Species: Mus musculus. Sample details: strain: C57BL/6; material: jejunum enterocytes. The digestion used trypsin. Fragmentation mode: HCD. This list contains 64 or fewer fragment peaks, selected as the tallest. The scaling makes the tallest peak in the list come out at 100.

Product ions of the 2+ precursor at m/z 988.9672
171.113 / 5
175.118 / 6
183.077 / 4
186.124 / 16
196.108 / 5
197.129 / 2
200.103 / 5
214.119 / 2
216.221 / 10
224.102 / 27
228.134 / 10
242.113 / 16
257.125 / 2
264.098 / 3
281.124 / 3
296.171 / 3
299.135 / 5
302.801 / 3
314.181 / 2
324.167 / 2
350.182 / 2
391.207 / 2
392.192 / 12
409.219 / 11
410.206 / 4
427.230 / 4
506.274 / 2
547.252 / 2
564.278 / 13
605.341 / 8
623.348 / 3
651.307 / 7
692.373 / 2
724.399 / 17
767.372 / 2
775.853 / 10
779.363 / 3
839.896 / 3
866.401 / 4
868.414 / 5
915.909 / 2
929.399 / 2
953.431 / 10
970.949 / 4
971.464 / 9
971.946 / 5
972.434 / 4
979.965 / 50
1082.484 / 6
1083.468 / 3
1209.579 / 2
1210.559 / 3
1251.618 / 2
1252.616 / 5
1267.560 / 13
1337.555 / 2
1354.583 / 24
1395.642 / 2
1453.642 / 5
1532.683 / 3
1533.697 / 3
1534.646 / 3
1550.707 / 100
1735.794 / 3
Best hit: (ac)-AQGKPVSGQESSQSPYER [favoured, 80%]; or something unlisted [outside chance, 20%]
Assigned peaks:
171.113 / 5 "?"
175.118 / 6 "y(1)"
183.077 / 4 "?"
186.124 / 16 "internal GK"
196.108 / 5 "?"
197.129 / 2 "internal PV"
200.103 / 5 "?"
214.119 / 2 "a(2)"
216.221 / 10 "?"
224.102 / 27 "b(2)-H2O"
228.134 / 10 "?"
242.113 / 16 "b(2)"
257.125 / 2 "?"
264.098 / 3 "?"
281.124 / 3 "b(3)-H2O"
296.171 / 3 "?"
299.135 / 5 "b(3)"
302.801 / 3 "?"
314.181 / 2 "internal QGK"
324.167 / 2 "?"
350.182 / 2 "?"
391.207 / 2 "?"
392.192 / 12 "?"
409.219 / 11 "b(4)-H2O"
410.206 / 4 "b(4)-NH3"
427.230 / 4 "b(4)"
506.274 / 2 "b(5)-H2O"
547.252 / 2 "y(4)-NH3"
564.278 / 13 "y(4)"
605.341 / 8 "b(6)-H2O"
623.348 / 3 "b(6)"
651.307 / 7 "y(5)"
692.373 / 2 "b(7)-H2O"
724.399 / 17 "?"
767.372 / 2 "?"
775.853 / 10 "y(14)^2"
779.363 / 3 "y(6)"
839.896 / 3 "y(15)^2"
866.401 / 4 "y(7)"
868.414 / 5 "y(16)^2"
915.909 / 2 "?"
929.399 / 2 "?"
953.431 / 10 "y(8)"
970.949 / 4 "?"
971.464 / 9 "?"
971.946 / 5 "?"
972.434 / 4 "?"
979.965 / 50 "p-H2O^2"
1082.484 / 6 "y(9)"
1083.468 / 3 "?"
1209.579 / 2 "?"
1210.559 / 3 "?"
1251.618 / 2 "?"
1252.616 / 5 "?"
1267.560 / 13 "y(11)"
1337.555 / 2 "y(12)-NH3"
1354.583 / 24 "y(12)"
1395.642 / 2 "b(14)-H2O"
1453.642 / 5 "y(13)"
1532.683 / 3 "y(14)-H2O"
1533.697 / 3 "y(14)-NH3"
1534.646 / 3 "?"
1550.707 / 100 "y(14)"
1735.794 / 3 "y(16)"